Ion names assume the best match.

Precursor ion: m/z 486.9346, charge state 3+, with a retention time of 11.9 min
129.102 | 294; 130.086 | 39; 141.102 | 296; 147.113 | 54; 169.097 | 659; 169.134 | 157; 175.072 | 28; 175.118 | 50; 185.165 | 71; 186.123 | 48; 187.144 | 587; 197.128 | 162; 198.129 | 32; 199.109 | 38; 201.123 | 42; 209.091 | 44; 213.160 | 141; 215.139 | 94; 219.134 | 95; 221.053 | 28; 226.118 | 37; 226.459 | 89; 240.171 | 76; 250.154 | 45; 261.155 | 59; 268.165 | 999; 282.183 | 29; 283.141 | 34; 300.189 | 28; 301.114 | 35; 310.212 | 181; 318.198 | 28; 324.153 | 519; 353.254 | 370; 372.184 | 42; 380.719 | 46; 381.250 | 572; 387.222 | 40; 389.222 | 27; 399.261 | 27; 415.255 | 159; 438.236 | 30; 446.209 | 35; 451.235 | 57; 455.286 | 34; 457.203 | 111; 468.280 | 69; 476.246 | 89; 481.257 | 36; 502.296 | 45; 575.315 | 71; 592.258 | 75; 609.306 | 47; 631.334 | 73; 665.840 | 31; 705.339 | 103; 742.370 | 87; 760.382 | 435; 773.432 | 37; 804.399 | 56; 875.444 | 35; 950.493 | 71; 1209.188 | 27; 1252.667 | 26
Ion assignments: 175.118 = y1 +R | 476.246 = y4 +TAE | 575.315 = y5 +V | 380.719 = y7(2+) +GK | 875.444 = y8 +N[Deamidated] | 438.236 = y8(2+) | 609.306 = y11(2+) +NVE | 665.840 = y12(2+) +L | 481.257 = precursor-17(3+)
Candidate sequences:
* KLNVEN[Deamidated]GKVTAER (prob. 60%)

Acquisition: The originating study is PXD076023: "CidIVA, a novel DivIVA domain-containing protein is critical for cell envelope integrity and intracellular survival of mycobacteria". The sample: organism: Mycobacterium smegmatis; material: cell lysate immunoprecipitate; treatment: anti-FLAG pull-down; time: 12 h growth. Proteins were digested with trypsin. The spectra come from orbitrap, and fragmentation was by HCD.